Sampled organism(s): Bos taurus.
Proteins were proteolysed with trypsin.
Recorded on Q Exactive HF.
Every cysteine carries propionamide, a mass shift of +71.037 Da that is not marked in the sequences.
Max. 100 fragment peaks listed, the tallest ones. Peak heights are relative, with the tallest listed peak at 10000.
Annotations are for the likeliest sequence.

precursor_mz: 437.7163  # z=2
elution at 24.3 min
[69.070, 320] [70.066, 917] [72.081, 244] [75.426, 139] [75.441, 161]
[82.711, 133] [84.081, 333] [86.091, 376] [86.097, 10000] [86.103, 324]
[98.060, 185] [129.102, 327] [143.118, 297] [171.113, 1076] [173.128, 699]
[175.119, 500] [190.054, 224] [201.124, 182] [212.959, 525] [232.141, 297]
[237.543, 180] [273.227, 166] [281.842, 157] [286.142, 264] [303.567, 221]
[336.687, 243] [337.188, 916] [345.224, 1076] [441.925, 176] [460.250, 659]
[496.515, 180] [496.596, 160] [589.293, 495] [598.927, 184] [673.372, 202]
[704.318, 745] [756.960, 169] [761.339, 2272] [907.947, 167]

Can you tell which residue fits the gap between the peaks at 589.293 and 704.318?
Taking the difference yields 115.025, in agreement with aspartate (D), residue mass 115.027.

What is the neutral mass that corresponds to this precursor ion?
873.418 Da [(m/z − 1.00728) × 2].

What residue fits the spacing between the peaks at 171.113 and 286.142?
That is a gap of 115.029, so it matches aspartate (D) (residue mass 115.027).

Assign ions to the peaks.
immonium L/I at 86.10, a2 at 143.12, b2 at 171.11, y1 at 175.12, y2 at 232.14, b3 at 286.14, y3 at 345.22, y4 at 460.25, y5 at 589.29, y6 at 704.32, y7 at 761.34

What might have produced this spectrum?
IGDEDIGR 0.99

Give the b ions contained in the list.
b2 and b3.